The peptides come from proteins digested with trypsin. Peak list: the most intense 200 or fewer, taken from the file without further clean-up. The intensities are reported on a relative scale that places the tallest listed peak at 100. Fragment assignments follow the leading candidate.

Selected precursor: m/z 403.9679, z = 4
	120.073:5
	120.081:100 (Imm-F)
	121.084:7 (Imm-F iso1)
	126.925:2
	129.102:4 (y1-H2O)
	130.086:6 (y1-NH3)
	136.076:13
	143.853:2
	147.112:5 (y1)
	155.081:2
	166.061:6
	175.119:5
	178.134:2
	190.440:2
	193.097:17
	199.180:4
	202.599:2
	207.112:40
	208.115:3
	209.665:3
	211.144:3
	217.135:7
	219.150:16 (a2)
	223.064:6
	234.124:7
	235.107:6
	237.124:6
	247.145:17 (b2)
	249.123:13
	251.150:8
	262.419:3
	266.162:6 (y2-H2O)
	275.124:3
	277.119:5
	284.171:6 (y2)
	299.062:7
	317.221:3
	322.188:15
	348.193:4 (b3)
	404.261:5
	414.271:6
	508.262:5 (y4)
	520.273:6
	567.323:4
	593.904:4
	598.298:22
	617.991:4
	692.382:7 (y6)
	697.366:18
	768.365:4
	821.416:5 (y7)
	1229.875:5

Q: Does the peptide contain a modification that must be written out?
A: No, none.

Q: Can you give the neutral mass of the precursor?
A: Mass (neutral) 1611.842 Da, computed as (m/z − 1.00728) × 4.

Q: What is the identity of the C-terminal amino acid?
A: Lysine [K].

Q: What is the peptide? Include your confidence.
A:
1. FVTPLSFEALSHHK [99%]

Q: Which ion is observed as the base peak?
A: The peak at m/z 120.081 comes from Imm-F, that is, the immonium ion of phenylalanine.